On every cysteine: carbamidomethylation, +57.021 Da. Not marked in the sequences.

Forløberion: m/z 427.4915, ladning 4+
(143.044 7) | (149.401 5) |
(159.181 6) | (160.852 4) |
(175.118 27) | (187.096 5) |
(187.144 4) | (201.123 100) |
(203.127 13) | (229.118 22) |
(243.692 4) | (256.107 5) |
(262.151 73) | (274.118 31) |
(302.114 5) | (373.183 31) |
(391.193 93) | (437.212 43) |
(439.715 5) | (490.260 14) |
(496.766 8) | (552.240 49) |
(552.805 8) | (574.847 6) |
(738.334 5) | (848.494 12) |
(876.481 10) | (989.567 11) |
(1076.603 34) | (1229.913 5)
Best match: DIDSKYRLILVESR 99%
Mods: none
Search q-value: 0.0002
Source protein: Small ribosomal subunit protein uS15 (rps-13, P51404)
Residues: 108-121
Organism: Caenorhabditis elegans
Residues whose order the peaks leave open: D1-I2, D3-K5, Y6-I9
Peaks accounted for: y1 175.118, y3-H2O^2+ 187.096, a2 201.123, b2 229.118, y2 262.151, y3-H2O 373.183, y3 391.193, y4 490.260, b9^2+ 552.805, y9^2+ 574.847

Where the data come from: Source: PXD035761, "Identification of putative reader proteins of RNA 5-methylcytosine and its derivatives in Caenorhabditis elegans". Sample origin: Caenorhabditis elegans. Sample conditions: material: whole worm lysate, RNA bait pulldown; time: gravid adult; medium: NGM plates with E. coli HB101. The digestion used trypsin. The mass spectrometer used for acquisition was Q Exactive. Multiply charged fragments may be listed at their singly charged m/z, since the data were charge-deconvoluted.